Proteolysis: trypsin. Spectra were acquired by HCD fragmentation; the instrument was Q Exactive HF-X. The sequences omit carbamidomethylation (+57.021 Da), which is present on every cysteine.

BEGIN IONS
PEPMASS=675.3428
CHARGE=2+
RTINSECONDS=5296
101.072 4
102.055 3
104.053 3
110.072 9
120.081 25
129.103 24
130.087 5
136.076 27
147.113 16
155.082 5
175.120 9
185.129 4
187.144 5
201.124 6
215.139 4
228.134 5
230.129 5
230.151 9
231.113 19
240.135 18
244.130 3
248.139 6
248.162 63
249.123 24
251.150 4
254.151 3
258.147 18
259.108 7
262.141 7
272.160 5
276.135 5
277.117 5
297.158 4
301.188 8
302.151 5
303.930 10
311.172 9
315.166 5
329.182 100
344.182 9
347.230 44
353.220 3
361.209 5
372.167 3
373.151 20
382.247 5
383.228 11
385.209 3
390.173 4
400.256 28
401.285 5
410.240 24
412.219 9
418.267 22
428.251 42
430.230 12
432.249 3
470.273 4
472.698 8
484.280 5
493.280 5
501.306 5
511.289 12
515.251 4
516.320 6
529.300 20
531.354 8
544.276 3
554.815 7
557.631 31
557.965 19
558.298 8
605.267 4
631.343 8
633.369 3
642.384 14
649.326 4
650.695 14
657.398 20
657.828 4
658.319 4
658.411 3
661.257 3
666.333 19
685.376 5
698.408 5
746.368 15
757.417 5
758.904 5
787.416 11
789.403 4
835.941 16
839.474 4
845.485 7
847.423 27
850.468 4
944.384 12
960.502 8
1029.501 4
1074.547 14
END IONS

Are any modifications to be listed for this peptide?
No modifications to list.

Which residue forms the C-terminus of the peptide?
Residue: arginine (R).

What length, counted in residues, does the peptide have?
11 residues long.

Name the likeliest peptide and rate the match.
1. QFNLTDDDLLR - 0.99

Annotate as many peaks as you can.
a1	101.072
F immonium	120.081
y1	175.120
a2	248.139
b2-17	259.108
b2	276.135
b3-18	372.167
b3-17	373.151
b3	390.173
y3	401.285
y4	516.320
y5	631.343
precursor-18(2+)	666.333
y6	746.368
y7	847.423
y8	960.502
y9	1074.547

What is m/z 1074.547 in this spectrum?
m/z 1074.547 is assigned as y9, that is, the last 9 residues (NLTDDDLLR), charge 1+.